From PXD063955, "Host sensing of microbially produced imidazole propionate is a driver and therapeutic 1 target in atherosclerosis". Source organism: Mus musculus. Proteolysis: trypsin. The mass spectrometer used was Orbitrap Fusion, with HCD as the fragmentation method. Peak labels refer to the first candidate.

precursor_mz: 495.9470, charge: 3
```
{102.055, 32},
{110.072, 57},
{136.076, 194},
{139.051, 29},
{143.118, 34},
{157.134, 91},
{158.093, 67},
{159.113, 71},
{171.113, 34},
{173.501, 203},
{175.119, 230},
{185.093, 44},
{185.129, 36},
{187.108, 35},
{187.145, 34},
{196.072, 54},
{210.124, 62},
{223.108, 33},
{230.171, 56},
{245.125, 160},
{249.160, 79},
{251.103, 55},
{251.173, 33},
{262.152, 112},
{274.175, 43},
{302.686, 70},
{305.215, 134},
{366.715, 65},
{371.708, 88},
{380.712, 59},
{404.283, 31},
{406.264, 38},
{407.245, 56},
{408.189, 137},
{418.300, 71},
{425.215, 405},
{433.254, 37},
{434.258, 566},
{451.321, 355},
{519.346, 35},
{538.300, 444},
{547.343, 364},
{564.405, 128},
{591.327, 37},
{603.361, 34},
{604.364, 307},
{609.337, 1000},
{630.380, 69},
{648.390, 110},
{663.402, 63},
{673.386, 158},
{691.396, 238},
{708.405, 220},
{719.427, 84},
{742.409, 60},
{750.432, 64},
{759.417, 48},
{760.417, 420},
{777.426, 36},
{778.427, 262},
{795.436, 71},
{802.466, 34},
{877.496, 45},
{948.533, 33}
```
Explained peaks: {"y1 +R": 175.119, "y2 +S": 262.152, "y3 +Y": 425.215, "y4 +L": 538.300, "y5 +A": 609.337, "y6 +V": 708.405, "y7 +S": 795.436, "b1 +(tmtpro)-E": 434.258, "b2 +L": 547.343, "b3 +G": 604.364, "b4 +S": 691.396, "b5 +S": 778.427, "b6 +V": 877.496, "b7 +A": 948.533, "y1-NH3": 158.093, "y2-NH3": 245.125, "y3-NH3": 408.189, "y5-H2O": 591.327, "y7-H2O": 777.426, "b4-H2O": 673.386, "b5-H2O": 760.417, "a1": 406.264, "a2": 519.346, "a4": 663.402, "a5": 750.432, "int. LG-CO": 143.118, "int. AL-CO": 157.134, "int. SV-CO": 159.113, "int. LG": 171.113, "int. AL": 185.129, "int. SV": 187.108, "int. YS-CO": 223.108, "int. YS": 251.103, "Imm-E": 102.055, "Imm-Y": 136.076, "cleaved tag": 305.215}
Assignment: (tmtpro)-ELGSSVALYSR [near certain, 99%]
PTMs: a TMTpro tag on the N-terminus | Error: +2.2 ppm | Share of listed intensity explained: 75% | Backbone bonds with an ion: 10 of 10 | Protein: Heat shock protein 75 kDa, mitochondrial (Trap1, Q9CQN1) | Location: 360-370 | Organism: Mus musculus | Neutral mass: 1484.819 Da | Residues the ladder does not order: none